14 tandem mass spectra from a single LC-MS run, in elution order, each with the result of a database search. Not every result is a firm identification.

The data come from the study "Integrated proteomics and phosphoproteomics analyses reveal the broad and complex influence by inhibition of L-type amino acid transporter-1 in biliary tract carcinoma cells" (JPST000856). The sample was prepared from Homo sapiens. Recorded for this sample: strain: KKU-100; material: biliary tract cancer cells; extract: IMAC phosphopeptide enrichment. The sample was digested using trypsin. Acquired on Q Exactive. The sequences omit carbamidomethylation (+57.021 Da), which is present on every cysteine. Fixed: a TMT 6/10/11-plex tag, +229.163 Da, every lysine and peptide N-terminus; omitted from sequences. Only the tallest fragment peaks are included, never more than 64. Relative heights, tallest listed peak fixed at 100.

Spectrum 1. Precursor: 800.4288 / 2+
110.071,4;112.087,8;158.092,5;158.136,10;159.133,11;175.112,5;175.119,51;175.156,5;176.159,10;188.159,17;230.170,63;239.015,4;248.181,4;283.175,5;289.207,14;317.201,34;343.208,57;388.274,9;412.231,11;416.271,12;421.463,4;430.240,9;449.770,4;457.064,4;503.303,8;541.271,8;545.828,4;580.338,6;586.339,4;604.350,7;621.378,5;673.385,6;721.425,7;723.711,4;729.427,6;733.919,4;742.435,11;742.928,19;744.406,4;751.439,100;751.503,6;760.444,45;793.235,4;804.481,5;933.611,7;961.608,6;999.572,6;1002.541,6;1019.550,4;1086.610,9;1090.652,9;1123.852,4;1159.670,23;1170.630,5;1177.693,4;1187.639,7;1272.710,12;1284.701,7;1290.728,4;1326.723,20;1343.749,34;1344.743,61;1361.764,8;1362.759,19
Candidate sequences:
  SVSTKES(ph)PAR - very high, 99%
Mass error: -0.3 ppm
Matched intensity: 53%
Fragment ions: 112.087 immonium R-NH3; 158.092 y1-NH3; 175.119 y1; 230.170 tag ion; 289.207 a1; 317.201 b1; 343.208 y3; 388.274 a2; 412.231 y4-H3PO4; 416.271 b2; 449.770 y6-H3PO4 2+; 503.303 b3; 541.271 y5-H3PO4; 545.828 b6 2+; 580.338 b7-H3PO4 2+; 586.339 b4-H2O; 604.350 b4; 751.439 precursor-H3PO4 2+; 933.611 a5; 961.608 b5; 999.572 y7-H3PO4; 1086.610 y8-H3PO4; 1090.652 b6; 1159.670 b7-H3PO4

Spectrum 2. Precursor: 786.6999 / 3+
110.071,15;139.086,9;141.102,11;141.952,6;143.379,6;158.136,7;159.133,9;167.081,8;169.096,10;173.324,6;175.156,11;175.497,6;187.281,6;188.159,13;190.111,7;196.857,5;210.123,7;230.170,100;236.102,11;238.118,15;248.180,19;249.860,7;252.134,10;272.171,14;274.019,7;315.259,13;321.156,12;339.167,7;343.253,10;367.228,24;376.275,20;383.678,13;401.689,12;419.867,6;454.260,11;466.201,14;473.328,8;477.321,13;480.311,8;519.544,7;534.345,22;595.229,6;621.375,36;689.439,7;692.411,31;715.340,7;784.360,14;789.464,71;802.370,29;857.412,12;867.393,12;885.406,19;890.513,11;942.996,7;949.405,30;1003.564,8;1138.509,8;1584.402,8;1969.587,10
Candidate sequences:
  HSCTSM(ox)PSS(ph)PATPASGTK - moderate, 75%
  HSCTSM(ox)PS(ph)SPATPASGTK - very low, 20%
The site of the modification is ambiguous.
Fragment ions, taking the likeliest candidate: 110.071 immonium H; 141.102 internal PA-CO; 169.096 internal PA; 230.170 tag ion; 367.228 b1; 376.275 y1; 401.689 b5 2+; 454.260 b2; 466.201 b6-H2O 2+; 477.321 y2; 534.345 y3; 621.375 y4; 692.411 y5; 715.340 b4; 784.360 b5-H2O; 789.464 y6; 802.370 b5; 885.406 b6-CH4SO; 890.513 y7; 949.405 b6

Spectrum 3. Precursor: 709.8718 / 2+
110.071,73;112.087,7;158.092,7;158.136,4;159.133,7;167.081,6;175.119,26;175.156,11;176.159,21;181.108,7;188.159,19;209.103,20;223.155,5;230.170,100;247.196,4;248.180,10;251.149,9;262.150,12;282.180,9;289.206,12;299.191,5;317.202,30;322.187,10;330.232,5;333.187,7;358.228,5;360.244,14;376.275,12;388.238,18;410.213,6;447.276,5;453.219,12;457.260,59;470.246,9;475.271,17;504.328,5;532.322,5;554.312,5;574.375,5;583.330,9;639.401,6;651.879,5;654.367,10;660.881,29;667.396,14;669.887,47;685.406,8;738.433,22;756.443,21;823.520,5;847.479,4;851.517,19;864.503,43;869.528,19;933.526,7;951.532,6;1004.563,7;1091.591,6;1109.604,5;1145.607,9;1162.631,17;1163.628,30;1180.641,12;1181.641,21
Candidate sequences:
  SAS(ph)PLALHASR - very high, 99%
Mass error: +0.6 ppm
Matched intensity: 63%
Fragment ions: 110.071 immonium H; 112.087 immonium R-NH3; 158.092 y1-NH3; 175.119 y1; 181.108 internal HA-CO; 209.103 internal HA; 223.155 internal LH-CO; 230.170 tag ion; 251.149 internal LH; 262.150 y2; 282.180 internal PLA; 289.206 a1; 317.202 b1; 322.187 internal ALH; 333.187 y3; 360.244 a2; 388.238 b2; 453.219 y4-NH3; 457.260 b3-H3PO4; 470.246 y4; 532.322 internal PLALH; 554.312 b4-H3PO4; 583.330 y5; 654.367 y6; 660.881 precursor-H3PO4 2+; 667.396 b5-H3PO4; 738.433 b6-H3PO4; 847.479 y8-NH3; 851.517 b7-H3PO4; 864.503 y8; 933.526 y9-H3PO4; 1004.563 y10-H3PO4

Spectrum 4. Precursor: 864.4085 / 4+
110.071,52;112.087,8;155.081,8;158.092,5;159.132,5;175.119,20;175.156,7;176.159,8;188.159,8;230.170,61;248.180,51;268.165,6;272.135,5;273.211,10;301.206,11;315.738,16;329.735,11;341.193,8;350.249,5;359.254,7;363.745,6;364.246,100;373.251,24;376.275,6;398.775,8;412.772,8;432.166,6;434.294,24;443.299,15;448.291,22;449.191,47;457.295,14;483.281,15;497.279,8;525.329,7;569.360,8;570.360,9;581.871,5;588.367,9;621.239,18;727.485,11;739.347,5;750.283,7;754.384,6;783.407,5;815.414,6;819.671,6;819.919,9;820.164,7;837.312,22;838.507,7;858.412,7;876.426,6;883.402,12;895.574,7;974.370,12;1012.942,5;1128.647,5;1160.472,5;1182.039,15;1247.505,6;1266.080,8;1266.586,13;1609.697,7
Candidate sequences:
  AKS(ph)PAPGLASGDRPPS(ph)VSSVHSEGDCNR selected as M+1 - high, 90%
  AKS(ph)PAPGLASGDRPPSVS(ph)SVHSEGDCNR selected as M+1 - very low, 5%
The site of the modification is ambiguous.
Matched intensity: 63%
Fragment ions, taking the likeliest candidate: 110.071 immonium H; 112.087 immonium R-NH3; 155.081 internal PG; 158.092 y1-NH3; 175.119 y1; 230.170 tag ion; 268.165 internal PGL; 272.135 y2-NH3; 273.211 a1; 301.206 b1; 329.735 b2 2+; 364.246 b3-H3PO4 2+; 412.772 b4-H3PO4 2+; 432.166 y3-NH3; 448.291 b5-H3PO4 2+; 449.191 y3; 497.279 b5 2+; 525.329 b7-H3PO4 2+; 581.871 b8-H3PO4 2+; 621.239 y5; 727.485 b3-H3PO4; 750.283 y6; 837.312 y7; 883.402 y16-H3PO4 2+; 895.574 b5-H3PO4; 974.370 y8; 1012.942 y19-H3PO4 2+; 1160.472 y10; 1182.039 y23-H3PO4 2+; 1247.505 y11; 1266.080 y25-H3PO4 2+; 1266.586 y25-H3PO4 2+ isotope; 1609.697 y15-H3PO4

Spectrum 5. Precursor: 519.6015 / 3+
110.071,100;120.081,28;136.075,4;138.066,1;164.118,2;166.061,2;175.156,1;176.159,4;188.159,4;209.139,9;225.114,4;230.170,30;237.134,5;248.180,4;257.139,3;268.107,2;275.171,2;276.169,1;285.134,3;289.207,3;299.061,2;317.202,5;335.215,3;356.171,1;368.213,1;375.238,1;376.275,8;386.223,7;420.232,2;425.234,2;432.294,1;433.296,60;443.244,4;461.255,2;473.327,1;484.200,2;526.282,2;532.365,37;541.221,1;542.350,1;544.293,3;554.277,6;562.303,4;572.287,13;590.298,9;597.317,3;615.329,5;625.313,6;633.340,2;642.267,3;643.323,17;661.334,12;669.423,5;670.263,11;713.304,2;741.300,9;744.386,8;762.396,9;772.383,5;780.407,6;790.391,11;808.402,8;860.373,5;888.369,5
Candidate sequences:
  SS(ph)GEAFHVGK - high, 95%
Mass error: +1.6 ppm
Matched intensity: 75%
Fragment ions: 110.071 immonium H; 120.081 immonium F; 209.139 internal HV-CO; 230.170 tag ion; 237.134 internal HV; 257.139 internal FH-CO; 285.134 internal FH; 289.207 a1; 317.202 b1; 335.215 y4 2+; 356.171 internal AFH; 376.275 y1; 386.223 b2-H3PO4; 433.296 y2; 443.244 b3-H3PO4; 484.200 b2; 532.365 y3; 541.221 b3; 572.287 b4-H3PO4; 642.267 a4; 643.323 b5-H3PO4; 669.423 y4; 670.263 b4; 713.304 a5; 741.300 b5; 790.391 b6-H3PO4; 860.373 a6; 888.369 b6

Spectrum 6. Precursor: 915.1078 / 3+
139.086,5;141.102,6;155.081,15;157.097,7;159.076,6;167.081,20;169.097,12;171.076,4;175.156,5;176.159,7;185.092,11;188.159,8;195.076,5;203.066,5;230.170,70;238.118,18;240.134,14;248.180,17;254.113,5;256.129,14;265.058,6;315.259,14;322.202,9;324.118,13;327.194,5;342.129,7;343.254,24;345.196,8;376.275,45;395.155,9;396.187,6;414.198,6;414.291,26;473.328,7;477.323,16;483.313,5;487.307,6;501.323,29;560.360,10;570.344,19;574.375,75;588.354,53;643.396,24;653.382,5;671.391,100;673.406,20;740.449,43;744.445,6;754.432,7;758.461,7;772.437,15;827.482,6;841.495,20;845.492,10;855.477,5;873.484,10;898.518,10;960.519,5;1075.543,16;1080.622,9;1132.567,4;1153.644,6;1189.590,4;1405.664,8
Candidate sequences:
  LASSPSTSDGGTDSPGTASPS(ph)PTK - high, 95%
Mass error: +0.5 ppm
Matched intensity: 69%
Fragment ions: 155.081 internal PG; 157.097 internal SP-CO; 159.076 internal AS; 167.081 internal SP-H2O; 185.092 internal SP; 203.066 internal SD; 230.170 tag ion; 238.118 internal PGT-H2O; 256.129 internal PGT; 265.058 internal PS(ph); 315.259 a1; 322.202 y4-H3PO4 2+; 343.254 b1; 376.275 y1; 414.198 internal PGTAS; 414.291 b2; 473.328 a3; 477.323 y2; 483.313 b3-H2O; 501.323 b3; 560.360 a4; 570.344 b4-H2O; 574.375 y3; 588.354 b4; 643.396 y4-H3PO4; 740.449 y5-H3PO4; 744.445 a6; 754.432 b6-H2O; 772.437 b6; 827.482 y6-H3PO4; 845.492 a7; 855.477 b7-H2O; 873.484 b7; 898.518 y7-H3PO4; 960.519 b8; 1075.543 b9; 1132.567 b10; 1153.644 y10-H3PO4; 1189.590 b11; 1405.664 b13

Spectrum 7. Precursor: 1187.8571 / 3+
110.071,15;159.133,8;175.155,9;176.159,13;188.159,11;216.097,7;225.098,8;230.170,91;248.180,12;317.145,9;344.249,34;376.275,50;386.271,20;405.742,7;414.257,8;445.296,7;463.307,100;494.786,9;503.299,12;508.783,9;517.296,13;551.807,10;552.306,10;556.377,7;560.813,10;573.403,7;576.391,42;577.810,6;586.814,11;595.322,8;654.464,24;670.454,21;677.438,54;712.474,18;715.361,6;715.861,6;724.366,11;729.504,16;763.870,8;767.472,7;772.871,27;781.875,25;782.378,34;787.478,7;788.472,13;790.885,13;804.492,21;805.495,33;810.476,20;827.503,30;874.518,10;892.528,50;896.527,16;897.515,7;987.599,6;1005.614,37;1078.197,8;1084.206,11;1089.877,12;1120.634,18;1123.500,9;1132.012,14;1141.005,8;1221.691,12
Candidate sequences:
  RGLRDS(ph)HSSEEDEAS(ph)S(ph)QTDLSQTISK - low, 50%
  RGLRDSHS(ph)SEEDEAS(ph)S(ph)QTDLSQTISK - very low, 10%
  RGLRDSHSS(ph)EEDEAS(ph)S(ph)QTDLSQTISK - very low, 5%
  RGLRDS(ph)HSSEEDEASS(ph)QT(ph)DLSQTISK - very low, 5%
  none of these - very low, 30%
The site of the modification is ambiguous.
Fragment ions, taking the likeliest candidate: 110.071 immonium H; 216.097 internal SQ; 225.098 internal HS; 230.170 tag ion; 317.145 internal SQT; 376.275 y1; 386.271 b1; 405.742 b5-NH3 2+; 414.257 b5 2+; 445.296 y2-H2O; 463.307 y2; 517.296 b7-H3PO4 2+; 552.306 y8-NH3 2+; 556.377 b3; 576.391 y3; 677.438 y4; 712.474 b4; 787.478 y5-H2O; 788.472 y5-NH3; 790.885 b12-H3PO4 2+; 805.495 y5; 810.476 b5-NH3; 827.503 b5; 874.518 y6-H2O; 892.528 y6; 896.527 b6-H3PO4; 987.599 y7-H2O; 1005.614 y7; 1120.634 y8; 1123.500 y18-H3PO4 2+; 1221.691 y9

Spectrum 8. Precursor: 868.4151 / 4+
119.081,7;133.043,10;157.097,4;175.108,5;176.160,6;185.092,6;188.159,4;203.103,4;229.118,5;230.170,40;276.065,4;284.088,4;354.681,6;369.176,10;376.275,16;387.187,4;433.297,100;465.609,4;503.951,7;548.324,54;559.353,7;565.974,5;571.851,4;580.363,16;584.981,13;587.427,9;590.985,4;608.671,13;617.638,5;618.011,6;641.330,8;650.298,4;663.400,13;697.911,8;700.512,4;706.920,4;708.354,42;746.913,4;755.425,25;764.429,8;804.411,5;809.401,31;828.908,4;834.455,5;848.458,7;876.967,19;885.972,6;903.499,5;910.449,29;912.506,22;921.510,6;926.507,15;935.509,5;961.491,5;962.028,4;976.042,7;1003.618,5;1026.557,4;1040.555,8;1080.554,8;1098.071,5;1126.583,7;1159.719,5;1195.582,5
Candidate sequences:
  KLSSERPS(ph)S(ph)DGEGVVENGITTCN(deam)GK selected as M+1 - high, 90%
Matched intensity: 59%
Fragment ions: 133.043 immonium C(cam); 157.097 internal GV; 175.108 internal TT-CO; 185.092 internal TT-H2O; 203.103 internal TT; 229.118 internal VE; 230.170 tag ion; 276.065 internal CN(deam); 354.681 y4 2+; 376.275 y1; 433.297 y2; 548.324 y3; 571.851 b6-NH3 2+; 580.363 b6 2+; 587.427 b1; 650.298 b13 3+; 663.400 b8-H3PO4 2+; 700.512 b2; 708.354 y4; 804.411 b10-H3PO4 2+; 809.401 y5; 910.449 y6; 1003.618 b5; 1080.554 y8; 1159.719 b6

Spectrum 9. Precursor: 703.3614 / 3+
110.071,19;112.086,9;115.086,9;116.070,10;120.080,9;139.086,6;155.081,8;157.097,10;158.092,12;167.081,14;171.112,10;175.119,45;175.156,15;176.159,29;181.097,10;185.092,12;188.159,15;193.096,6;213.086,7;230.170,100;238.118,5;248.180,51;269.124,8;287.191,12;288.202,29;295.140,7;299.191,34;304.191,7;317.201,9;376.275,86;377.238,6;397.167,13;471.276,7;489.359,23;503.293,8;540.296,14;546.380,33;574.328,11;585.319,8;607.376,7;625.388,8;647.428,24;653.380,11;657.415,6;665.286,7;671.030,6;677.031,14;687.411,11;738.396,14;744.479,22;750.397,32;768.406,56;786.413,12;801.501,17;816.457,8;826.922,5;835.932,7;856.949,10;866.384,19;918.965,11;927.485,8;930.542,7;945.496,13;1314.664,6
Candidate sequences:
  GPSS(ph)LDPSQEGPTGLK - high, 95%
Mass error: +0.9 ppm
Matched intensity: 40%
Fragment ions: 230.170 tag ion; 287.191 b1; 376.275 y1; 471.276 b3; 489.359 y2; 540.296 b4-H3PO4; 546.380 y3; 647.428 y4; 653.380 b5-H3PO4; 744.479 y5; 768.406 b6-H3PO4; 801.501 y6; 866.384 b6; 930.542 y7

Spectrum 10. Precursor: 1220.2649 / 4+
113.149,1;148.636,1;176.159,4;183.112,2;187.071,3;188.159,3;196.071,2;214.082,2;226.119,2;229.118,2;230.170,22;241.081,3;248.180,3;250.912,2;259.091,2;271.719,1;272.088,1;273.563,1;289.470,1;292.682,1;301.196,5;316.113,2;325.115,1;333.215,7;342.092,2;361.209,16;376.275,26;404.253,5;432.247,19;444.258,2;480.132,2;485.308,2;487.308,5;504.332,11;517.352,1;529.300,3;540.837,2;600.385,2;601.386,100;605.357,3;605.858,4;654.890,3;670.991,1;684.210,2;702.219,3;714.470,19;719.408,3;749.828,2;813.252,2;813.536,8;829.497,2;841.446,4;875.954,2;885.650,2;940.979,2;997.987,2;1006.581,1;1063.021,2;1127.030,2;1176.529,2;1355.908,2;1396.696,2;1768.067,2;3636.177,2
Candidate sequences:
  MAPPPKEVEEDS(ph)EDEEM(ox)SEDEEDDS(ph)S(ph)GEEVVIPQK - very low, 35%
  MAPPPKEVEEDS(ph)EDEEM(ox)S(ph)EDEEDDS(ph)SGEEVVIPQK - very low, 25%
  MAPPPKEVEEDS(ph)EDEEM(ox)S(ph)EDEEDDSS(ph)GEEVVIPQK - very low, 25%
The site of the modification is ambiguous.
Fragment ions, taking the likeliest candidate: 187.071 internal GE; 226.119 internal PQ; 229.118 internal EV; 230.170 tag ion; 241.081 internal EE-H2O; 259.091 internal EE; 292.682 y3-NH3 2+; 301.196 y3 2+; 316.113 internal GEE; 333.215 a1; 361.209 b1; 376.275 y1; 404.253 a2; 432.247 b2; 487.308 y2-NH3; 504.332 y2; 529.300 b3; 540.837 b6 2+; 601.386 y3; 605.357 b7 2+; 605.858 b7 2+ isotope; 654.890 b8 2+; 714.470 y4; 719.408 b9 2+; 813.536 y5; 841.446 b11 2+; 875.954 b12-H3PO4 2+; 997.987 b14-H3PO4 2+; 1127.030 b16-H3PO4 2+

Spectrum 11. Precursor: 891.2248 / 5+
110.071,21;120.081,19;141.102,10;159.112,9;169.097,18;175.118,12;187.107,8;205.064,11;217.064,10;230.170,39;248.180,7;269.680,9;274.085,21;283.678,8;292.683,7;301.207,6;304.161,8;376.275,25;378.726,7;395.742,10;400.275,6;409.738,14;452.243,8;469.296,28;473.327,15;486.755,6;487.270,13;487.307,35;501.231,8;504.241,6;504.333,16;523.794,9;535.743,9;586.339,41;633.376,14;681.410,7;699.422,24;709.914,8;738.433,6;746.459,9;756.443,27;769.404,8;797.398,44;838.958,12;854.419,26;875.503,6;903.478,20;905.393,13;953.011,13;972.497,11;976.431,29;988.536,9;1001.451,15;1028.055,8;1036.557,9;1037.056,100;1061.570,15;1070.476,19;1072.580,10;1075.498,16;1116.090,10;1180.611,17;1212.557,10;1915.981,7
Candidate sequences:
  AVSPPHLDGPPS(ph)PRS(ph)PVIGSEVFLPNSNHVASGAGEAEER selected as M+2 - very low, 30%
  AVSPPHLDGPPS(ph)PRS(ph)PVIGSEVFLPNSN(deam)HVASGAGEAEER selected as M+1 - very low, 10%
  AVSPPHLDGPPS(ph)PRSPVIGSEVFLPNS(ph)NHVASGAGEAEER selected as M+2 - very low, 10%
  AVSPPHLDGPPSPRS(ph)PVIGSEVFLPNS(ph)NHVASGAGEAEER selected as M+2 - very low, 10%
  none of these - low, 40%
Fragment ions, taking the likeliest candidate: 110.071 immonium H; 120.081 immonium F; 175.118 y1; 230.170 tag ion; 301.207 b1; 304.161 y2; 400.275 b2; 409.738 b6 2+; 469.296 b3-H2O; 487.307 b3; 504.241 y4; 523.794 b8 2+; 681.410 b5; 905.393 y9; 976.431 y10; 1075.498 y11; 1212.557 y12

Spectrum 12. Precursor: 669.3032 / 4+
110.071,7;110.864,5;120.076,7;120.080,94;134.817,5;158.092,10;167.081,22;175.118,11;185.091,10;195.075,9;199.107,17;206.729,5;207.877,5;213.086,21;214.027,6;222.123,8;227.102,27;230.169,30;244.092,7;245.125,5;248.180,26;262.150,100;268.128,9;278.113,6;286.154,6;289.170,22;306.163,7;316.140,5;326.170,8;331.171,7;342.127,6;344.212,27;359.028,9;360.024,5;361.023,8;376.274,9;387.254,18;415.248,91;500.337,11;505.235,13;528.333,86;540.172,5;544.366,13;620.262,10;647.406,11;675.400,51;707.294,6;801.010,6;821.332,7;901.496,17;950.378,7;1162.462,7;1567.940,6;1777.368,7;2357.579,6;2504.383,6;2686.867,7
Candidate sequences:
  NALFPEVFS(ph)PTPDENSDQN(deam)SR - high, 85%
  none of these - very low, 15%
Mass error: +1.4 ppm
Matched intensity: 74%
Fragment ions: 120.080 immonium F; 158.092 y1-NH3; 175.118 y1; 185.091 internal PD-CO; 199.107 internal PT; 213.086 internal PD; 227.102 internal PE; 230.169 tag ion; 244.092 internal EN; 245.125 y2-NH3; 262.150 y2; 326.170 internal PEV; 342.127 internal PDE; 344.212 b1; 387.254 a2; 415.248 b2; 500.337 a3; 505.235 y4; 528.333 b3; 620.262 y5; 647.406 a4; 675.400 b4; 707.294 y6; 821.332 y7; 901.496 b6; 950.378 y8; 1162.462 y10

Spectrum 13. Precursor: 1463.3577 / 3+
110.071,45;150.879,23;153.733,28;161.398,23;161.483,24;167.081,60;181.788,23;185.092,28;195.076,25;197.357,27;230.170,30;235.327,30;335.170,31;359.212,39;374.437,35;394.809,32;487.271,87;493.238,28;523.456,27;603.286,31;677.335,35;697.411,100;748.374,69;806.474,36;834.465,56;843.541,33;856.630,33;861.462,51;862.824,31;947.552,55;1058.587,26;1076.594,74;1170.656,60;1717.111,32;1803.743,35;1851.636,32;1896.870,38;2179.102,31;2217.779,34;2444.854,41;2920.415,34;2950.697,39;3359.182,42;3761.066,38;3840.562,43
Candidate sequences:
  EQPLHLEPS(ph)PPAS(ph)PTQSPDNLTCTETPLVIAGNPAYR selected as M+1 - very low, 15%
  EQPLHLEPS(ph)PPASPTQSPDNLTCTET(ph)PLVIAGNPAYR selected as M+1 - very low, 15%
  EQPLHLEPS(ph)PPASPTQS(ph)PDNLTCTETPLVIAGNPAYR selected as M+1 - very low, 15%
  EQPLHLEPSPPAS(ph)PTQSPDNLTCTET(ph)PLVIAGNPAYR selected as M+1 - very low, 5%
  none of these - low, 50%
The site of the modification is ambiguous.
Fragment ions, taking the likeliest candidate: 110.071 immonium H; 167.081 internal SP-H2O; 185.092 internal SP; 230.170 tag ion; 359.212 b1; 487.271 b2; 603.286 y5-NH3; 677.335 y6; 697.411 b4; 748.374 y7; 806.474 a5; 834.465 b5; 861.462 y8; 947.552 b6; 1058.587 b7-H2O; 1076.594 b7; 1170.656 y11

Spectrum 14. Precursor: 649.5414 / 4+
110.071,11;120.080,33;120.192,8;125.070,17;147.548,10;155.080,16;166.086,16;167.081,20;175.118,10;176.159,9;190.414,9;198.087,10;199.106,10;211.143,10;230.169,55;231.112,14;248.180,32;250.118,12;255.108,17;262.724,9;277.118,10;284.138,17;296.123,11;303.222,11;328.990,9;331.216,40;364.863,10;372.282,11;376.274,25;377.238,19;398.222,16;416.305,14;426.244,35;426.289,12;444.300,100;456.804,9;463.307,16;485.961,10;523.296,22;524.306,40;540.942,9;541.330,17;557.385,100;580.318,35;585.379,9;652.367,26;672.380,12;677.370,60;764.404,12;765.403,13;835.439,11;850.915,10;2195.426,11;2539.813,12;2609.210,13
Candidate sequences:
  TLLPWDS(ph)DES(ph)PEASPGPPGPR selected as M+1 - very high, 99%
Matched intensity: 51%
Fragment ions: 155.080 internal PG; 175.118 y1; 211.143 internal LP; 230.169 tag ion; 284.138 internal PW; 303.222 a1; 331.216 b1; 416.305 a2; 426.244 y4; 426.289 b2-H2O; 444.300 b2; 523.296 y5; 557.385 b3; 580.318 y6; 677.370 y7; 764.404 y8; 765.403 y8 isotope; 835.439 y9